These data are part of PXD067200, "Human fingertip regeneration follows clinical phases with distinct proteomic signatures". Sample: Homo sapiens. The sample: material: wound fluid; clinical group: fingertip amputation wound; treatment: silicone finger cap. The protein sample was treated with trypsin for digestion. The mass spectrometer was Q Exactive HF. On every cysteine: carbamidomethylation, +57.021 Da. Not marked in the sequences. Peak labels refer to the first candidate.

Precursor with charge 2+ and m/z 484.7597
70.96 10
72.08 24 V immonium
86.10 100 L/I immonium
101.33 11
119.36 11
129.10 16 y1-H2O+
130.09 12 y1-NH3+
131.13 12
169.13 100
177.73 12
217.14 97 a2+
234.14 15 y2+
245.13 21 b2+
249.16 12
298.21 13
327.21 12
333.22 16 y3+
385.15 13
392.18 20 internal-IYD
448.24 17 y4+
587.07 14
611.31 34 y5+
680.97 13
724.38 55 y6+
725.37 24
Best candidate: LMIYDVSK, secure, 99%
Mods: none | Cleavages seen: 5 of 7 | Protein: Immunoglobulin lambda variable 2-11 (IGLV2-11, P01706) | Stretches of unproven order: L1-M2, S7-K8